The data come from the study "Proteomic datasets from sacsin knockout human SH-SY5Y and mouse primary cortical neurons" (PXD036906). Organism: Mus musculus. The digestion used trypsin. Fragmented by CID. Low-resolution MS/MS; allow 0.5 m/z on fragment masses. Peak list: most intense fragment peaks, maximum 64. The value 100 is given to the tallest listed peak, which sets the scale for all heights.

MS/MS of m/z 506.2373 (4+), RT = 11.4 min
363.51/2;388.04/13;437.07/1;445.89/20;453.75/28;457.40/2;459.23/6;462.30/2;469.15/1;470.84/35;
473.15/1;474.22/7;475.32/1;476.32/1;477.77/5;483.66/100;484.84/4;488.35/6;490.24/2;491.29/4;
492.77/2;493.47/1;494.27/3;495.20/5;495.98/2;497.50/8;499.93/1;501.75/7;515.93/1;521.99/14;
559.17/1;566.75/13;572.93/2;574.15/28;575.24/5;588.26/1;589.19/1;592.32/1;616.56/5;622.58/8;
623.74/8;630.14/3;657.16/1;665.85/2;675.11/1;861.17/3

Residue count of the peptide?
15 residues long.

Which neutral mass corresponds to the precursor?
Computed: 2020.920 Da. Method: (m/z − 1.00728) × 4.

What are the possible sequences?
- [+229.1629]-NDDTADRDNPSTC[+57.0215]RR 0.99

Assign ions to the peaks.
491.29 → y_3
445.89 → y_7 2+
388.04 → y_9 3+
483.66 → y_12 3+
521.99 → y_13 3+
459.23 → b_2
574.15 → b_3
861.17 → b_6
566.75 → b_8 2+
474.22 → y_3-NH3
494.27 → y_8-H2O 2+
501.75 → prec-H2O 4+
475.32 → y_3-NH3 13C

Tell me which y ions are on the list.
y3, y7, y9, y12 and y13.